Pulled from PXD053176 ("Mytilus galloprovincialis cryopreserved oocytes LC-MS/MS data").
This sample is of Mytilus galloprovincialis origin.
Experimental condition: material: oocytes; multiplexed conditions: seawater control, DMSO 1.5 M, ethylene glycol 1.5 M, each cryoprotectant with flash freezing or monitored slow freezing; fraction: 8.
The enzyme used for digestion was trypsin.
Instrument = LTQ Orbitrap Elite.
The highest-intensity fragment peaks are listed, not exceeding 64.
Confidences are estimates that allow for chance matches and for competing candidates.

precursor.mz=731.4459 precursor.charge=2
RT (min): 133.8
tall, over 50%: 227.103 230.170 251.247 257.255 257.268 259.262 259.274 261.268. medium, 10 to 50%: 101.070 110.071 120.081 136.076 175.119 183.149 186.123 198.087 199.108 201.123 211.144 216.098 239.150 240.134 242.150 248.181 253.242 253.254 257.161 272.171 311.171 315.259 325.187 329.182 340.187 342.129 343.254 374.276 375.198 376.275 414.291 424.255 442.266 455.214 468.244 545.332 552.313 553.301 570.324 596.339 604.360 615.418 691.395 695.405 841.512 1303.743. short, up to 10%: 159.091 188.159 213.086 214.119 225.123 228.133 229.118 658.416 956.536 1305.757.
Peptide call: [TMT6plex]-IAMILSGGGGK[TMT6plex]
Confidence in the match: good
Mods: a TMT 6/10/11-plex tag on the N-terminus and a TMT 6/10/11-plex tag on K11 | Protein match: Growth hormone-inducible transmembrane protein (MGAL_10B065309, A0A8B6DBY4) | Neutral mass: 1460.877 Da | Residues whose order the peaks leave open: none
Annotated peaks: {"y1": 376.275, "y5": 604.360, "y6": 691.395, "b1": 343.254, "b2": 414.291, "b3": 545.332, "b4": 658.416, "a1": 315.259, "whole tag": 230.170}